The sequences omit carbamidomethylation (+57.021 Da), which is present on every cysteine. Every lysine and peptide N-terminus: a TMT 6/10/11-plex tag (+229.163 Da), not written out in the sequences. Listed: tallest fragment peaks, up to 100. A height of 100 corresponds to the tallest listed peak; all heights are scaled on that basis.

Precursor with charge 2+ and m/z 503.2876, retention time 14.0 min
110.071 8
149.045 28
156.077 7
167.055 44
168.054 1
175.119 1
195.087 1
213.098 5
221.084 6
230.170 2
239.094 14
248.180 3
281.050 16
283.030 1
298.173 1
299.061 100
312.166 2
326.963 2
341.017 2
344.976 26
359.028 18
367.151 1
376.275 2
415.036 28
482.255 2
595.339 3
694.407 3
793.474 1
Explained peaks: 156.08 y1, 213.10 y2, 312.17 y3, 482.26 b2, 595.34 b3, 694.41 b4, 793.47 b5, 195.09 y2-H2O, 110.07 immonium H, 230.17 intact tag
ID: DHLVVGH 85%
Modified residues: only the fixed ones | Elemental formula: C42[13C]4H73N12[15N]O12 | Error: +0.0 ppm | Explained intensity: 10% | Backbone bonds with an ion: 5 of 6 | Measured neutral mass: 1004.561 Da | Order not fixed by the main ion series: D1-H2

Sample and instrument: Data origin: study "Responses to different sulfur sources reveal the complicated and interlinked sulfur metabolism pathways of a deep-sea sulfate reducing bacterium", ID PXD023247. The sample was sourced from Oceanidesulfovibrio marinus. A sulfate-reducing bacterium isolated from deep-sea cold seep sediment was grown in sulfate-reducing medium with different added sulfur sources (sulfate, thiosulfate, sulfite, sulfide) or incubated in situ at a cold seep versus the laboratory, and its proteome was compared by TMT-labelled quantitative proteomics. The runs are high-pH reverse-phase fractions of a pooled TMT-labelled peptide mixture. Protease: trypsin. Measured on Q Exactive Plus (HCD).